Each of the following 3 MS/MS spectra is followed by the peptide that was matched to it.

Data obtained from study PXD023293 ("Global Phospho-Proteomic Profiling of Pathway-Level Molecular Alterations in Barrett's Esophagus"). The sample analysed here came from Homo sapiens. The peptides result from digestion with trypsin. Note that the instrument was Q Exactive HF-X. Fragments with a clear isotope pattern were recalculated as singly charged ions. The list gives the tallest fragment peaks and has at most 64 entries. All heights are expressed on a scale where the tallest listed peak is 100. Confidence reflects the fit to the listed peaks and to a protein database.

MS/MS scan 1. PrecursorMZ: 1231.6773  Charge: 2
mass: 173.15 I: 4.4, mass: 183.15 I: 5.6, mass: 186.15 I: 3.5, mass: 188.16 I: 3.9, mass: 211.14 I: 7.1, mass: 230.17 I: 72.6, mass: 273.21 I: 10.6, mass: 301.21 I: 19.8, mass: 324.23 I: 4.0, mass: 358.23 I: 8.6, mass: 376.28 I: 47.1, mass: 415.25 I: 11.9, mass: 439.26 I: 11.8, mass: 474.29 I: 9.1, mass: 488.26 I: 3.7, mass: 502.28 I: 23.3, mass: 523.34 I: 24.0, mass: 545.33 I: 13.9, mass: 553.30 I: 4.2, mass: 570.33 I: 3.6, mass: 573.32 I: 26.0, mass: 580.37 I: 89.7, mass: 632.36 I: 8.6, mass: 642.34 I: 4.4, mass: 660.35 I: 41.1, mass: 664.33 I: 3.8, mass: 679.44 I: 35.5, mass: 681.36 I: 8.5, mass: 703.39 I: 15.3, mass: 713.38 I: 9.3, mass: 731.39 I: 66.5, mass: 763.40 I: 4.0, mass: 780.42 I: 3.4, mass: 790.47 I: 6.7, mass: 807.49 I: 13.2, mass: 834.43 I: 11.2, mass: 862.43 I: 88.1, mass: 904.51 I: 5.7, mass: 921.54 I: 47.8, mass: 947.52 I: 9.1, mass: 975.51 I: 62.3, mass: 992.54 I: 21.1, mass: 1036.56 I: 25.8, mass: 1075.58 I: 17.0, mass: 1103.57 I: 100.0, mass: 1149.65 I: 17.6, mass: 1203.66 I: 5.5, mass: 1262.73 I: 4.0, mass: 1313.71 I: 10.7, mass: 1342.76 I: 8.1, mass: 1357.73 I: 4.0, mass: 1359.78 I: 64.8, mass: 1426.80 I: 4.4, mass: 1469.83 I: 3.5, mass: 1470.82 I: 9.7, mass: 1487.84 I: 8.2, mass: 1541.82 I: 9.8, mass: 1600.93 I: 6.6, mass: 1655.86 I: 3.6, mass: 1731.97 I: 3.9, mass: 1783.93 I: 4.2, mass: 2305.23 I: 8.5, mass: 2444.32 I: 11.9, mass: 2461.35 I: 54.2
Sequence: [+229.1629]-AGGSASAMLQPLLDNQVGFK[+229.1629], probability 0.99
Intensity explained: 89%
Cleavages seen: 19 of 19
Peak identities:
mass: 173.15 I: 4.4 assignment: ?, mass: 183.15 I: 5.6 assignment: internal PL-CO, mass: 186.15 I: 3.5 assignment: ?, mass: 188.16 I: 3.9 assignment: ?, mass: 211.14 I: 7.1 assignment: internal PL, mass: 230.17 I: 72.6 assignment: whole tag, mass: 273.21 I: 10.6 assignment: a1, mass: 301.21 I: 19.8 assignment: b1, mass: 324.23 I: 4.0 assignment: internal PLL, mass: 358.23 I: 8.6 assignment: b2, mass: 376.28 I: 47.1 assignment: y1, mass: 415.25 I: 11.9 assignment: b3, mass: 439.26 I: 11.8 assignment: internal PLLD, mass: 474.29 I: 9.1 assignment: a4, mass: 488.26 I: 3.7 assignment: ?, mass: 502.28 I: 23.3 assignment: b4, mass: 523.34 I: 24.0 assignment: y2, mass: 545.33 I: 13.9 assignment: a5, mass: 553.30 I: 4.2 assignment: internal PLLDN, mass: 570.33 I: 3.6 assignment: ?, mass: 573.32 I: 26.0 assignment: b5, mass: 580.37 I: 89.7 assignment: y3, mass: 632.36 I: 8.6 assignment: a6, mass: 642.34 I: 4.4 assignment: b6-H2O, mass: 660.35 I: 41.1 assignment: b6, mass: 664.33 I: 3.8 assignment: ?, mass: 679.44 I: 35.5 assignment: y4, mass: 681.36 I: 8.5 assignment: internal PLLDNQ, mass: 703.39 I: 15.3 assignment: a7, mass: 713.38 I: 9.3 assignment: b7-H2O, mass: 731.39 I: 66.5 assignment: b7, mass: 763.40 I: 4.0 assignment: ?, mass: 780.42 I: 3.4 assignment: ?, mass: 790.47 I: 6.7 assignment: y5-NH3, mass: 807.49 I: 13.2 assignment: y5, mass: 834.43 I: 11.2 assignment: a8, mass: 862.43 I: 88.1 assignment: b8, mass: 904.51 I: 5.7 assignment: y6-NH3, mass: 921.54 I: 47.8 assignment: y6, mass: 947.52 I: 9.1 assignment: a9, mass: 975.51 I: 62.3 assignment: b9, mass: 992.54 I: 21.1 assignment: ?, mass: 1036.56 I: 25.8 assignment: y7, mass: 1075.58 I: 17.0 assignment: a10, mass: 1103.57 I: 100.0 assignment: b10, mass: 1149.65 I: 17.6 assignment: y8, mass: 1203.66 I: 5.5 assignment: ?, mass: 1262.73 I: 4.0 assignment: y9, mass: 1313.71 I: 10.7 assignment: b12, mass: 1342.76 I: 8.1 assignment: y10-NH3, mass: 1357.73 I: 4.0 assignment: ?, mass: 1359.78 I: 64.8 assignment: y10, mass: 1426.80 I: 4.4 assignment: b13, mass: 1469.83 I: 3.5 assignment: y11-H2O, mass: 1470.82 I: 9.7 assignment: y11-NH3, mass: 1487.84 I: 8.2 assignment: y11, mass: 1541.82 I: 9.8 assignment: b14, mass: 1600.93 I: 6.6 assignment: y12, mass: 1655.86 I: 3.6 assignment: b15, mass: 1731.97 I: 3.9 assignment: y13, mass: 1783.93 I: 4.2 assignment: b16, mass: 2305.23 I: 8.5 assignment: ?, mass: 2444.32 I: 11.9 assignment: ?, mass: 2461.35 I: 54.2 assignment: ?

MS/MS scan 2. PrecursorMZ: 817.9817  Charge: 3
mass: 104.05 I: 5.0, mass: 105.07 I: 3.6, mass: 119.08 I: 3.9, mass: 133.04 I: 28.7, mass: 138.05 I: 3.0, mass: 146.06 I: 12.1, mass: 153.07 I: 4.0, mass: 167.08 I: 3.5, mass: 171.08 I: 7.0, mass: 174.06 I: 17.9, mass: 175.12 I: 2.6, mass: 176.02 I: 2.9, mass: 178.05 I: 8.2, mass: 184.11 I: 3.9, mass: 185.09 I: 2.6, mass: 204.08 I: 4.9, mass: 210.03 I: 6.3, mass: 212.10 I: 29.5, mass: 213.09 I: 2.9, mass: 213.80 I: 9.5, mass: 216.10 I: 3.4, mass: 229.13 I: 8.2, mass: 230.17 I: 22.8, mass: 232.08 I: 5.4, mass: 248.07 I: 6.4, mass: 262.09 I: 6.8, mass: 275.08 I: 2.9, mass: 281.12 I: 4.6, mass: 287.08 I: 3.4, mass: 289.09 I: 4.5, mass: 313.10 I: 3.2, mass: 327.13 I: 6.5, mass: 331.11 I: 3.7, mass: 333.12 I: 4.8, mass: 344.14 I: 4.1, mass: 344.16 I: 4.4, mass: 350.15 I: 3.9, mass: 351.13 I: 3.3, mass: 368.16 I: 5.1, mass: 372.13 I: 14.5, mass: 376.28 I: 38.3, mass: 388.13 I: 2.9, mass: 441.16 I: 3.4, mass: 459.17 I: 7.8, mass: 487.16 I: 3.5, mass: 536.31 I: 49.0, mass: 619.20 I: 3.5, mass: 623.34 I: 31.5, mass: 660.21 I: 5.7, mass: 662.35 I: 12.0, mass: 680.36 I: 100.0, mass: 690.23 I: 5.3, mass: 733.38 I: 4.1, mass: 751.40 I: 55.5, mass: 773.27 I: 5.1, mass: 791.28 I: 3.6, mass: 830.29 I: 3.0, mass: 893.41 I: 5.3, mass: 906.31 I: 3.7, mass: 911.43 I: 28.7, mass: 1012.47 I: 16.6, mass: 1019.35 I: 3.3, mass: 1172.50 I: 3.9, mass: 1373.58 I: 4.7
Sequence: [+42.0106]-MDPNC[+57.0215]SC[+57.0215]ATGGSC[+57.0215]TC[+57.0215]AGSC[+57.0215]K[+229.1629], probability 0.99
Intensity explained: 82%
Cleavages seen: 12 of 19
Peak identities:
mass: 104.05 I: 5.0 assignment: imm M, mass: 105.07 I: 3.6 assignment: ?, mass: 119.08 I: 3.9 assignment: ?, mass: 133.04 I: 28.7 assignment: imm C(cam), mass: 138.05 I: 3.0 assignment: ?, mass: 146.06 I: 12.1 assignment: a1, mass: 153.07 I: 4.0 assignment: ?, mass: 167.08 I: 3.5 assignment: ?, mass: 171.08 I: 7.0 assignment: ?, mass: 174.06 I: 17.9 assignment: b1, mass: 175.12 I: 2.6 assignment: ?, mass: 176.02 I: 2.9 assignment: ?, mass: 178.05 I: 8.2 assignment: ?, mass: 184.11 I: 3.9 assignment: internal PN-CO, mass: 185.09 I: 2.6 assignment: internal DP-CO, mass: 204.08 I: 4.9 assignment: internal C[+57.0215]A-CO, mass: 210.03 I: 6.3 assignment: ?, mass: 212.10 I: 29.5 assignment: internal PN, mass: 213.09 I: 2.9 assignment: internal DP, mass: 213.80 I: 9.5 assignment: ?, mass: 216.10 I: 3.4 assignment: internal TGG, mass: 229.13 I: 8.2 assignment: ?, mass: 230.17 I: 22.8 assignment: whole tag, mass: 232.08 I: 5.4 assignment: internal C[+57.0215]A, mass: 248.07 I: 6.4 assignment: internal C[+57.0215]S, mass: 262.09 I: 6.8 assignment: internal C[+57.0215]T, mass: 275.08 I: 2.9 assignment: internal NC[+57.0215], mass: 281.12 I: 4.6 assignment: ?, mass: 287.08 I: 3.4 assignment: ?, mass: 289.09 I: 4.5 assignment: b2, mass: 313.10 I: 3.2 assignment: ?, mass: 327.13 I: 6.5 assignment: internal DPN, mass: 331.11 I: 3.7 assignment: ?, mass: 333.12 I: 4.8 assignment: internal C[+57.0215]AT, mass: 344.14 I: 4.1 assignment: ?, mass: 344.16 I: 4.4 assignment: ?, mass: 350.15 I: 3.9 assignment: ?, mass: 351.13 I: 3.3 assignment: ?, mass: 368.16 I: 5.1 assignment: ?, mass: 372.13 I: 14.5 assignment: internal PNC[+57.0215], mass: 376.28 I: 38.3 assignment: y1, mass: 388.13 I: 2.9 assignment: ?, mass: 441.16 I: 3.4 assignment: ?, mass: 459.17 I: 7.8 assignment: internal PNC[+57.0215]S, mass: 487.16 I: 3.5 assignment: internal DPNC[+57.0215], mass: 536.31 I: 49.0 assignment: y2, mass: 619.20 I: 3.5 assignment: internal PNC[+57.0215]SC[+57.0215], mass: 623.34 I: 31.5 assignment: y3, mass: 660.21 I: 5.7 assignment: b5, mass: 662.35 I: 12.0 assignment: y4-H2O, mass: 680.36 I: 100.0 assignment: y4, mass: 690.23 I: 5.3 assignment: internal PNC[+57.0215]SC[+57.0215]A, mass: 733.38 I: 4.1 assignment: y5-H2O, mass: 751.40 I: 55.5 assignment: y5, mass: 773.27 I: 5.1 assignment: ?, mass: 791.28 I: 3.6 assignment: ?, mass: 830.29 I: 3.0 assignment: ?, mass: 893.41 I: 5.3 assignment: y6-H2O, mass: 906.31 I: 3.7 assignment: ?, mass: 911.43 I: 28.7 assignment: y6, mass: 1012.47 I: 16.6 assignment: y7, mass: 1019.35 I: 3.3 assignment: ?, mass: 1172.50 I: 3.9 assignment: y8, mass: 1373.58 I: 4.7 assignment: y11

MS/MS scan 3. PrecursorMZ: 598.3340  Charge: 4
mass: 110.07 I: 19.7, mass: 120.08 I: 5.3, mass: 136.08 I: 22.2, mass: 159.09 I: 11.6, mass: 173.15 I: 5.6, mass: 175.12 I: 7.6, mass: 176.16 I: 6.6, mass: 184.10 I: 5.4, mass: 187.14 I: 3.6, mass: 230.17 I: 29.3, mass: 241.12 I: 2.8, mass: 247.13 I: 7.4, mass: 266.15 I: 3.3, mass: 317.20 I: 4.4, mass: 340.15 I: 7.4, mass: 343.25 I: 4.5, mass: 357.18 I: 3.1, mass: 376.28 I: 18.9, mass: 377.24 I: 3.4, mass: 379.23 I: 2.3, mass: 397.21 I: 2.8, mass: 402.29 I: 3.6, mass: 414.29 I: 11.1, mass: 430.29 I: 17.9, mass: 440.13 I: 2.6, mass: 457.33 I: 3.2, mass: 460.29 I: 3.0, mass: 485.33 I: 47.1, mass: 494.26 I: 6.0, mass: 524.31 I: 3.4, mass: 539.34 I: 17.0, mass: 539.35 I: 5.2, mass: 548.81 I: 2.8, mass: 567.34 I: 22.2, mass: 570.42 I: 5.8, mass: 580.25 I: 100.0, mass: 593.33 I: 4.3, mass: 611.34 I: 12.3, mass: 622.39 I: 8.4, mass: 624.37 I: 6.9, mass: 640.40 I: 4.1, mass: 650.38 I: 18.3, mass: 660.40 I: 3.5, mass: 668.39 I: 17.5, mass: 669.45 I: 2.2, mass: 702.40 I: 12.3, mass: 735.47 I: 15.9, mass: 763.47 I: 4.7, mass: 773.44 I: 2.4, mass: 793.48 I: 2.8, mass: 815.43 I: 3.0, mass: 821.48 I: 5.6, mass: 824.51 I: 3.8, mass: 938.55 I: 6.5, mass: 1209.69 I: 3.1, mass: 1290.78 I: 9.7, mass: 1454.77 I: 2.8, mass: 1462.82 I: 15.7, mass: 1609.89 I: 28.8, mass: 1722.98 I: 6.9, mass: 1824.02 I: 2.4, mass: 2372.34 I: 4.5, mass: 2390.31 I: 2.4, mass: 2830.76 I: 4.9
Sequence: [+229.1629]-LAALPENPPAIDWAYYK[+229.1629], probability 0.99
Intensity explained: 32%
Cleavages seen: 9 of 16
Peak identities:
mass: 110.07 I: 19.7 assignment: ?, mass: 120.08 I: 5.3 assignment: ?, mass: 136.08 I: 22.2 assignment: imm Y, mass: 159.09 I: 11.6 assignment: imm W, mass: 173.15 I: 5.6 assignment: ?, mass: 175.12 I: 7.6 assignment: ?, mass: 176.16 I: 6.6 assignment: ?, mass: 184.10 I: 5.4 assignment: ?, mass: 187.14 I: 3.6 assignment: ?, mass: 230.17 I: 29.3 assignment: whole tag, mass: 241.12 I: 2.8 assignment: ?, mass: 247.13 I: 7.4 assignment: ?, mass: 266.15 I: 3.3 assignment: internal PPA, mass: 317.20 I: 4.4 assignment: ?, mass: 340.15 I: 7.4 assignment: ?, mass: 343.25 I: 4.5 assignment: b1, mass: 357.18 I: 3.1 assignment: ?, mass: 376.28 I: 18.9 assignment: y1, mass: 377.24 I: 3.4 assignment: ?, mass: 379.23 I: 2.3 assignment: internal PPAI, mass: 397.21 I: 2.8 assignment: internal PAID, mass: 402.29 I: 3.6 assignment: ?, mass: 414.29 I: 11.1 assignment: b2, mass: 430.29 I: 17.9 assignment: ?, mass: 440.13 I: 2.6 assignment: ?, mass: 457.33 I: 3.2 assignment: a3, mass: 460.29 I: 3.0 assignment: ?, mass: 485.33 I: 47.1 assignment: b3, mass: 494.26 I: 6.0 assignment: internal PPAID, mass: 524.31 I: 3.4 assignment: ?, mass: 539.34 I: 17.0 assignment: y2, mass: 539.35 I: 5.2 assignment: ?, mass: 548.81 I: 2.8 assignment: ?, mass: 567.34 I: 22.2 assignment: ?, mass: 570.42 I: 5.8 assignment: ?, mass: 580.25 I: 100.0 assignment: ?, mass: 593.33 I: 4.3 assignment: ?, mass: 611.34 I: 12.3 assignment: ?, mass: 622.39 I: 8.4 assignment: ?, mass: 624.37 I: 6.9 assignment: ?, mass: 640.40 I: 4.1 assignment: ?, mass: 650.38 I: 18.3 assignment: ?, mass: 660.40 I: 3.5 assignment: ?, mass: 668.39 I: 17.5 assignment: ?, mass: 669.45 I: 2.2 assignment: ?, mass: 702.40 I: 12.3 assignment: y3, mass: 735.47 I: 15.9 assignment: ?, mass: 763.47 I: 4.7 assignment: ?, mass: 773.44 I: 2.4 assignment: y4, mass: 793.48 I: 2.8 assignment: ?, mass: 815.43 I: 3.0 assignment: ?, mass: 821.48 I: 5.6 assignment: ?, mass: 824.51 I: 3.8 assignment: b6, mass: 938.55 I: 6.5 assignment: b7, mass: 1209.69 I: 3.1 assignment: ?, mass: 1290.78 I: 9.7 assignment: ?, mass: 1454.77 I: 2.8 assignment: ?, mass: 1462.82 I: 15.7 assignment: ?, mass: 1609.89 I: 28.8 assignment: ?, mass: 1722.98 I: 6.9 assignment: ?, mass: 1824.02 I: 2.4 assignment: ?, mass: 2372.34 I: 4.5 assignment: ?, mass: 2390.31 I: 2.4 assignment: precursor, mass: 2830.76 I: 4.9 assignment: ?